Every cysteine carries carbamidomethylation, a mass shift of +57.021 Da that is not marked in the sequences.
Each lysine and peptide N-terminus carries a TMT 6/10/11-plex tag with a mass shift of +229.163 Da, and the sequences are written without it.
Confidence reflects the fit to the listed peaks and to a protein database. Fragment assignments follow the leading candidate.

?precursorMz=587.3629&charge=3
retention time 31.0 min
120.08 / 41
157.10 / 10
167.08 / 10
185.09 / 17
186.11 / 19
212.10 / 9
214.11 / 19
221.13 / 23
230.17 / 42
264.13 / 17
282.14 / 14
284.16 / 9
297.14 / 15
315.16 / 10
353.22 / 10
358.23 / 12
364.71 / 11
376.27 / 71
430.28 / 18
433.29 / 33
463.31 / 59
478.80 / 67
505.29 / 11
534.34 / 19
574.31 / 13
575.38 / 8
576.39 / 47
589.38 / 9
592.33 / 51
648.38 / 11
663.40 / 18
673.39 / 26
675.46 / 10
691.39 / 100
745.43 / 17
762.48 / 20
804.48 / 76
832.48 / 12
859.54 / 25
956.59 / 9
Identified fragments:
120.08 immonium F
157.10 PS-CO internal
167.08 PS-H2O internal
185.09 PS internal
230.17 intact tag
264.13 PPS-H2O internal
282.14 PPS internal
284.16 PSV internal
358.23 b1
376.27 y1
430.28 y6²⁺
463.31 y2
478.80 y7²⁺
505.29 b2
574.31 b3-H2O
576.39 y3
592.33 b3
663.40 a4
673.39 b4-H2O
675.46 y4
691.39 b4
804.48 b5
859.54 y6
956.59 y7
Potential peptides:
#1 QFSVLPPSVLSK (confidence 99%)
Mods: only the fixed ones
Monoisotopic mass: 1759.0650 Da
Mass error: +1.1 ppm
Share of listed intensity explained: 76%
Species: Gallus gallus
Measured neutral mass: 1759.067 Da
Order taken from the database: P7-S8

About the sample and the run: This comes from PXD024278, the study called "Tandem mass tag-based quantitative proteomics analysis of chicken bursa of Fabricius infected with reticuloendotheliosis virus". Derived from Gallus gallus. Recorded for this sample: strain: specific-pathogen-free chicken; material: bursa of Fabricius; fraction: 8. The sample was digested using trypsin. The measurements used Q Exactive Plus as the mass spectrometer and HCD for fragmentation.